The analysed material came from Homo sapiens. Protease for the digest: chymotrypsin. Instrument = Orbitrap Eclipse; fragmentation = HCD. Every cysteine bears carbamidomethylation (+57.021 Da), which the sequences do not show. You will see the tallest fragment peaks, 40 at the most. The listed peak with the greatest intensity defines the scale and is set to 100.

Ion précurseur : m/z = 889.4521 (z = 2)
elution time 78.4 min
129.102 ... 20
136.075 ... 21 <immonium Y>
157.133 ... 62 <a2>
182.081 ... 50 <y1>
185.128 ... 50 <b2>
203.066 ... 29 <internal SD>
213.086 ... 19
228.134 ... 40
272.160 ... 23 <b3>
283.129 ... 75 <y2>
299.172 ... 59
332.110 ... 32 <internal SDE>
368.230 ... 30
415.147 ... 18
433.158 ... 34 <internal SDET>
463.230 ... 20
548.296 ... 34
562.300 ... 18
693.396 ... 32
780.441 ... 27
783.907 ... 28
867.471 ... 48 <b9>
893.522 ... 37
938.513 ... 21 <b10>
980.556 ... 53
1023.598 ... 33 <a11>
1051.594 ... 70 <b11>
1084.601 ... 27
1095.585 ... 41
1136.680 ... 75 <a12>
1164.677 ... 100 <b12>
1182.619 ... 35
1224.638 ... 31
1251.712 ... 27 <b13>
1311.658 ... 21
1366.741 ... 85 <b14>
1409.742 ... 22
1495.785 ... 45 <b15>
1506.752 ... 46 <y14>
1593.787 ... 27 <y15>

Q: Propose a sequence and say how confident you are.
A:
  AISPGGVREALISDETY (0.99)

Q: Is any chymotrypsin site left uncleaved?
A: The count is 1, after L11.

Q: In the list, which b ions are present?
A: b2, b3, b9, b10, b11, b12, b13, b14 and b15.

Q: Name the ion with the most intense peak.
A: At m/z 1164.677: b12, corresponding to the first 12 residues (AISPGGVREALI), charge 1+.

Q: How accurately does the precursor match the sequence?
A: The calculated m/z is 889.4520, so the error is +0.1 ppm.